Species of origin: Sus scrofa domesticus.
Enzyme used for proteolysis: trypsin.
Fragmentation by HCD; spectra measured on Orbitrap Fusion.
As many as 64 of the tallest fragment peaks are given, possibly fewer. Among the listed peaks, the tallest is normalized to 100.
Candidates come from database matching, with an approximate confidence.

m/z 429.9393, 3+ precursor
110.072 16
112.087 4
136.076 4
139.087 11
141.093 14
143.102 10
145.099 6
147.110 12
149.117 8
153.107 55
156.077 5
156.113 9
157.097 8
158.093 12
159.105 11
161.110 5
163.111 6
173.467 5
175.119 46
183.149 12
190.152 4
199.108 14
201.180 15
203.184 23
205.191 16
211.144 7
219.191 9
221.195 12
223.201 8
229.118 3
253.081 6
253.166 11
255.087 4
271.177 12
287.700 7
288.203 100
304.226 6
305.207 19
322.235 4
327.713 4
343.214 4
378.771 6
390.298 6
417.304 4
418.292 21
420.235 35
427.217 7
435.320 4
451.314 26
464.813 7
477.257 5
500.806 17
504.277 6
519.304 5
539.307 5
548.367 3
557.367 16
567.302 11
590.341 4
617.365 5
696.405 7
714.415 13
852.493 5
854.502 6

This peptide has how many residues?
Number of residues: 8.

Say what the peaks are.
175.12 is y1, 288.20 is y2, 504.28 is y4, 617.37 is y5, 714.42 is y6, 418.29 is b1, 287.70 is b2^2, 500.81 is b6^2, 158.09 is y1-NH3, 271.18 is y2-NH3, 696.41 is y6-H2O, 852.49 is y7-H2O, 557.37 is b2-NH3, 327.71 is b3-NH3^2, 390.30 is a1, 427.22 is internal-PLTD, 112.09 is Imm-R-NH3

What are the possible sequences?
[+304.2054]-LRPLTDLR
Estimated confidence: confident

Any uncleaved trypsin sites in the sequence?
Missed cleavages: none.

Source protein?
Titin (A0A480SN35), residues 7152 to 7159; it is shared, with other genes numbering 8.